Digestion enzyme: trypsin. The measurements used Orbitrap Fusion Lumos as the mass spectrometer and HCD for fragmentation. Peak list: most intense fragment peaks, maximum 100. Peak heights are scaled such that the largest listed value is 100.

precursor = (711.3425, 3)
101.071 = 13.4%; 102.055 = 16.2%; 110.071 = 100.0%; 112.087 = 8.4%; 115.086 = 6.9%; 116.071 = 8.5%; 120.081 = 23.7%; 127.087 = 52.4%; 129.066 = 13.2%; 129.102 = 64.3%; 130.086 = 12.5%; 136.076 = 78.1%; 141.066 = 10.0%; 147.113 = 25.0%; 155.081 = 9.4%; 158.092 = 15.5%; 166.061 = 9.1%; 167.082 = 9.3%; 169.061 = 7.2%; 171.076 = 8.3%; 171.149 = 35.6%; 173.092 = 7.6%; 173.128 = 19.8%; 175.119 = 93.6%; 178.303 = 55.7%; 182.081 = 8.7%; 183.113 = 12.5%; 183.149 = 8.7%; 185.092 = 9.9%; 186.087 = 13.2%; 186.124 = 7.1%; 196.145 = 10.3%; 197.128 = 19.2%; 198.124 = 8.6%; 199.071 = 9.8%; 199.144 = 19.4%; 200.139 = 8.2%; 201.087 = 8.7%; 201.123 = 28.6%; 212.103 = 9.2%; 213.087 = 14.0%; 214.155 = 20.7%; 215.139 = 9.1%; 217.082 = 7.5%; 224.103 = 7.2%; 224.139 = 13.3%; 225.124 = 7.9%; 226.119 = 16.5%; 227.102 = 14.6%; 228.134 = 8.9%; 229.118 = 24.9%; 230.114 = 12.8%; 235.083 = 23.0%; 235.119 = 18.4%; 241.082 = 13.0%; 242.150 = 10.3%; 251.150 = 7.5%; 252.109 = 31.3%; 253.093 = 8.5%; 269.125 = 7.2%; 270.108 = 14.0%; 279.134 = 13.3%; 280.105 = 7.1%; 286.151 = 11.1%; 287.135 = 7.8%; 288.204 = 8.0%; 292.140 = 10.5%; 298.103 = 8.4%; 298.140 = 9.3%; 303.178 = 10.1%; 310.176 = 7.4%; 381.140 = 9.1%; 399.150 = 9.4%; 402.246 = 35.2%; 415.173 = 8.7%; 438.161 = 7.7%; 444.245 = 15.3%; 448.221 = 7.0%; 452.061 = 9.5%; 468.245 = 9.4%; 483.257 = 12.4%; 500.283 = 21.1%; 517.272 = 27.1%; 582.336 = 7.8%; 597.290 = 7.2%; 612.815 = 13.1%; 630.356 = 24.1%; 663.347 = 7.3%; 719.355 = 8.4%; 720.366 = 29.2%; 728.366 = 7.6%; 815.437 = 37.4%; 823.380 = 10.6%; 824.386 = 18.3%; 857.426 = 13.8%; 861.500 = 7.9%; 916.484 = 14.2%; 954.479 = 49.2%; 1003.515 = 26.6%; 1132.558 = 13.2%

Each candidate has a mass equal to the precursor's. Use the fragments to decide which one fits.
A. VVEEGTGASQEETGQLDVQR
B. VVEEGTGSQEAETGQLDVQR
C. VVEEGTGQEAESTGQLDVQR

C fits best. Matching the b and y ions to the spectrum gives 8 for A, 8 for B and 10 for C.

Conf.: 0.99
Interpreted peaks: y1 (175.119) | y7 (815.437) | a2 (171.149) | y3 (402.246) | y4 (517.272) | y9 (1003.515) | y5 (630.356) | b2 (199.144) | imm E (102.055) | y1-17 (158.092) | y8 (916.484) | imm Q (101.071) | y10 (1132.558) | y2-17 (286.151) | y2 (303.178) | imm R-17 (112.087) | internal TGQ (287.135) | b3-18 (310.176) | internal TGQ-18 (269.125) | b6-18 (597.290)